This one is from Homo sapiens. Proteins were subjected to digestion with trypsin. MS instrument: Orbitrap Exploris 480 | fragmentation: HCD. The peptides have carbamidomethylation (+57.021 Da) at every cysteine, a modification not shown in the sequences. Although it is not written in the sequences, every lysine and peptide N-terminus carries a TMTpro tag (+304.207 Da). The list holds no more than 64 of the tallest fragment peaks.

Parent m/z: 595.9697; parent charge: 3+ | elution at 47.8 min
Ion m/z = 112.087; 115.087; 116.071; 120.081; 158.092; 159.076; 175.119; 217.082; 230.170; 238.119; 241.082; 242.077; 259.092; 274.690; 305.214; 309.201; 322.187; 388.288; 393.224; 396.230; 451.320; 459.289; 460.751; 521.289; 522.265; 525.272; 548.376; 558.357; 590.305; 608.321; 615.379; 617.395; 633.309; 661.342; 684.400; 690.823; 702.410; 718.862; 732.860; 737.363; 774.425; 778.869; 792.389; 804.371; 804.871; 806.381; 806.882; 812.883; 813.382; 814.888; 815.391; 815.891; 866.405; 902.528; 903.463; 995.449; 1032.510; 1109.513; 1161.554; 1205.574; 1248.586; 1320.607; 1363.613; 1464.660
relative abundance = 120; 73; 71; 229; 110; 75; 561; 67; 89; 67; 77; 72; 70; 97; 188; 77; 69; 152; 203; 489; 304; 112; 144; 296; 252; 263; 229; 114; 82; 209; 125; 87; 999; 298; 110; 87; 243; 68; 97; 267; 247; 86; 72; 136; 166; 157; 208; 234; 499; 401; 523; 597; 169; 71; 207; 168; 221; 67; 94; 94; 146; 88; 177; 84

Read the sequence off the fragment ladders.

The precursor at m/z 595.9697, charge 3+, has a neutral mass of 1784.887 Da.

y ions in order from the C-terminus, measured from water plus a proton (19.018):
y1 175.119: +156.101 = R
y2 322.187: +147.068 = F
y3 393.224: +71.037 = A
y4 522.265: +129.041 = E
From the end of the y ladder to the whole peptide (MH+): 1263.63 = unidentified residues

b series (read from the N-terminus; start 1.007, a proton):
b2 521.289: +520.282 = a gap that could be D + T, or E + S, after taking off the terminal +304.21
b3 608.321: +87.032 = S
b4 737.363: +129.042 = E
b5 866.405: +129.042 = E
b6 995.449: +129.044 = E

Between the cleavages of b 995.449 and y 522.265, by the precursor mass: 269.19 = a gap that could be L/I + R

Reading, N- to C-terminus: [520.282]SEEE[269.19]EAFR (unresolved stretches are given as masses).

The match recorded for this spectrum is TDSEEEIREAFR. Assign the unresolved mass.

520.282 = [+304.2071]-TD (calculated 520.282)
269.19 = IR (calculated 269.185)
The peptide's calculated mass is 1784.887 Da.

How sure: 0.99
Annotated peaks:
112.09: imm. R-NH3
120.08: imm. F
158.09: y1-NH3
175.12: y1
217.08: int(SE)
241.08: int(EE-H2O)
259.09: int(EE)
305.21: cleaved tag
322.19: y2
393.22: y3
396.23: y6++
460.75: y7++
521.29: b2
522.27: y4
525.27: y8++
608.32: b3
633.31: y10++
661.34: y5-NH3
690.82: y11++
732.86: b10++
737.36: b4
774.43: y6-NH3
866.41: b5
903.46: y7-NH3
995.45: b6
1032.51: y8-NH3
1161.55: y9-NH3
1248.59: y10-NH3
1363.61: y11-NH3